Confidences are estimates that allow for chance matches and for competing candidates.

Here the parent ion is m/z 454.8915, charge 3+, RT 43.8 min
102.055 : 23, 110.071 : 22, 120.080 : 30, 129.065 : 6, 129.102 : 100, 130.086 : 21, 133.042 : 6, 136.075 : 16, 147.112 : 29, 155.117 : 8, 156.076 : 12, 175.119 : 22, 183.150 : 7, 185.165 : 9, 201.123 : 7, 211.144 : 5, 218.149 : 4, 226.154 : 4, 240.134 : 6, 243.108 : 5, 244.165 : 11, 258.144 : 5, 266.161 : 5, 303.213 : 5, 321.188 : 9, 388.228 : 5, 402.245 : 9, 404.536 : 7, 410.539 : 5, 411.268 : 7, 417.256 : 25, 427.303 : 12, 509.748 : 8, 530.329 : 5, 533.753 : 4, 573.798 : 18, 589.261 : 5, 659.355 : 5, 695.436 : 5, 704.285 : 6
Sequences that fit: none found
Neutral mass: 1361.653 Da

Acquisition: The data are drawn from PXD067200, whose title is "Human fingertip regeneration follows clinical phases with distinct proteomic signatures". Organism(s): Homo sapiens. Conditions of this sample: material: wound fluid; clinical group: fingertip amputation wound; treatment: silicone finger cap. The digesting enzyme was trypsin. Acquired on Q Exactive HF.